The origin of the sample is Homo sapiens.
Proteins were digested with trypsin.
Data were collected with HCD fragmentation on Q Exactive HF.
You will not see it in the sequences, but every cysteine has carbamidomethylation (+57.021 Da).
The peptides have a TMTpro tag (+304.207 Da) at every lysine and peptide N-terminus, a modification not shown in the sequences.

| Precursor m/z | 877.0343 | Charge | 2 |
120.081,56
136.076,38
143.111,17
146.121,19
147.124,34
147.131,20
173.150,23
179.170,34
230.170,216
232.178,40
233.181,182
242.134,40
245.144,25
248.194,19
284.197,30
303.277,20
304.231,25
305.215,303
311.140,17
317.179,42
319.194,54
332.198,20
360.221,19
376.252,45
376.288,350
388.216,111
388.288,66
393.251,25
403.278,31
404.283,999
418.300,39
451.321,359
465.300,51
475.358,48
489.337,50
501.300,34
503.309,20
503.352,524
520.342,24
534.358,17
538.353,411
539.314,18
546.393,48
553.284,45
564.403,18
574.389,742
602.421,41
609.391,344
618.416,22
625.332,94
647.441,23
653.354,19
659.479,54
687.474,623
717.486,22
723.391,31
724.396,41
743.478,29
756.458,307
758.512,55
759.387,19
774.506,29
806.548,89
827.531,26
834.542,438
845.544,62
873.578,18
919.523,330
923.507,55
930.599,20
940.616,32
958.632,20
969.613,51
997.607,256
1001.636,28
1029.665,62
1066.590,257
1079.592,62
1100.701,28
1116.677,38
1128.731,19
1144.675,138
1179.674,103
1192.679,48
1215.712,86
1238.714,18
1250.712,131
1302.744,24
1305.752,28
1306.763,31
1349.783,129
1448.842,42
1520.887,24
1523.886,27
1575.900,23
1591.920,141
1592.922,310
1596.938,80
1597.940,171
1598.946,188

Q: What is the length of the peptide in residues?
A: 10 amino acid residues.

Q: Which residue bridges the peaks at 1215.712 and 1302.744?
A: The residue mass of serine (S) is 87.032, which matches the gap of 87.032.

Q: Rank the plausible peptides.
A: VVALFYFASK (confidence 0.99)

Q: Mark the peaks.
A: imm. F = 120.081, imm. Y = 136.076, int VAL = 284.197, intact tag = 305.215, int FY = 311.140, int ALF = 332.198, a1 = 376.288, b1 = 404.283, y1 = 451.321, a2 = 475.358, b2 = 503.352, y2-H2O = 520.342, y2 = 538.353, a3 = 546.393, b3 = 574.389, y3 = 609.391, a4 = 659.479, b4 = 687.474, y4 = 756.458, a5 = 806.548, b5 = 834.542, y5 = 919.523, a6 = 969.613, b6 = 997.607, y6 = 1066.590, a7 = 1116.677, b7 = 1144.675, y7 = 1179.674, b8 = 1215.712, y8 = 1250.712, b9 = 1302.744, y9 = 1349.783

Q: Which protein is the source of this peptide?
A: Apoptosis regulator BAX (BAX, Q07812), residues 110 to 119.

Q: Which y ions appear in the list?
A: y1, y2, y3, y4, y5, y6, y7, y8 and y9.